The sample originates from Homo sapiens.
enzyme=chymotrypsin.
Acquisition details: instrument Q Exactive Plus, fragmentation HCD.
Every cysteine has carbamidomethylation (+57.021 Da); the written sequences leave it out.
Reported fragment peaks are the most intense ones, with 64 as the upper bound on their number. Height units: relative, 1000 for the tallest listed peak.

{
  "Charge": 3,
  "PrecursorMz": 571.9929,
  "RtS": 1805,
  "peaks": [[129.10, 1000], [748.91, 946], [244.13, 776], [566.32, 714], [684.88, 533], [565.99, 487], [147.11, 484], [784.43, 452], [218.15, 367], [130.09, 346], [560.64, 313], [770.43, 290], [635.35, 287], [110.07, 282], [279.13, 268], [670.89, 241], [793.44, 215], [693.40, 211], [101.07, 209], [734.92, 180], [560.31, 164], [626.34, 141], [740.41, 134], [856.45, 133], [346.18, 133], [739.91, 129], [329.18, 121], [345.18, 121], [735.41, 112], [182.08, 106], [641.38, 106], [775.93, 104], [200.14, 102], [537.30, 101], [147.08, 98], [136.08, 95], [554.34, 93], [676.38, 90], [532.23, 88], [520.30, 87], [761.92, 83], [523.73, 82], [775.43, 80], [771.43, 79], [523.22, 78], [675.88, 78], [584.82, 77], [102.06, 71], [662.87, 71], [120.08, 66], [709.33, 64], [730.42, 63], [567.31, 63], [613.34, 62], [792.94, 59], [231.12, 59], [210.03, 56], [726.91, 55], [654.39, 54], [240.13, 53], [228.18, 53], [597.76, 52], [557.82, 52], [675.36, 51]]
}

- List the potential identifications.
    QKRLDRLEETVQAK | 0.99

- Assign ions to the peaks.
  * 101.07 = a1
* 102.06 = E immonium
* 120.08 = b2-H2O^2
* 129.10 = y1-H2O
* 130.09 = y1-NH3
* 147.11 = y1
* 200.14 = y2-H2O
* 218.15 = y2
* 240.13 = b2-NH3
* 329.18 = y3-NH3
* 520.30 = b8^2
* 537.30 = y9^2
* 565.99 = p-H2O^3
* 566.32 = p-NH3^3
* 584.82 = b9^2
* 626.34 = b10-H2O^2
* 635.35 = b10^2
* 641.38 = b5
* 675.36 = y6
* 675.88 = b11-H2O^2
* 676.38 = b11-NH3^2
* 684.88 = b11^2
* 739.91 = b12-H2O^2
* 740.41 = b12-NH3^2
* 748.91 = b12^2
* 775.43 = b13-H2O^2
* 775.93 = b13-H2O^2 M+1
* 784.43 = b13^2

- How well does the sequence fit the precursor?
  The theoretical value, m/z 571.9917, yields a relative error of +2.1 ppm.

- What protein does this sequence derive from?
  Coronin-1A (CORO1A, P31146), residues 448 to 461.